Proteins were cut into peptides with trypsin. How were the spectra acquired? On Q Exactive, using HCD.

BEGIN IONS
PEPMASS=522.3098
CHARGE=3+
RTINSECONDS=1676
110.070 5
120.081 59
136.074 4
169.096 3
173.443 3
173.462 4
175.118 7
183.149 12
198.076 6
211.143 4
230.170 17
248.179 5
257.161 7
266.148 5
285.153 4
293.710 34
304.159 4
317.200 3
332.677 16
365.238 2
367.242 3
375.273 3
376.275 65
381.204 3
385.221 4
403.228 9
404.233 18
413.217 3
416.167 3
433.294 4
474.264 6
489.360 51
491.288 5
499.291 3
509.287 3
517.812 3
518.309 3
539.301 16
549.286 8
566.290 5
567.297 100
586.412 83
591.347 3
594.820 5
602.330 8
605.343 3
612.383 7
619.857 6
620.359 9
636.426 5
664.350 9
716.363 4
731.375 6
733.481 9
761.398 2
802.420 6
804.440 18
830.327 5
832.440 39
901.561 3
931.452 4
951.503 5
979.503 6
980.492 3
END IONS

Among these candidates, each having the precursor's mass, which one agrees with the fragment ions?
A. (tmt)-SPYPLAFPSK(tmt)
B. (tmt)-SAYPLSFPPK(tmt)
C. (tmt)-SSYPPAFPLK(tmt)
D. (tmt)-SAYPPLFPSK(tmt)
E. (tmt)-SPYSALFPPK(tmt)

C fits best. The counts of b and y ions that match are 2 for A, 2 for B, 14 for C, 2 for D and 4 for E.

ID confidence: confident
Identified fragments: {"b3": 567.297, "y3": 586.412, "y1": 376.275, "Imm-F": 120.081, "y2": 489.360, "b6": 832.440, "y3^2": 293.710, "b2": 404.233, "a6": 804.440, "tag ion": 230.170, "a3": 539.301, "int(PL-CO)": 183.149, "y4": 733.481, "b4": 664.350, "b3-H2O": 549.286, "b7": 979.503, "int(PPA)": 266.148, "int(PL)": 211.143, "Imm-Y": 136.074, "y6": 901.561, "int(PPAF)": 413.217, "b1": 317.200, "y4^2": 367.242, "int(PA)": 169.096, "b5": 761.398}
Probable co-eluting peptide: (tmt)-SGLDEAEFLK(tmt), 3+, precursor 522.96. Ions: b4 602.330, y3 636.426, b5 731.375, b7 931.452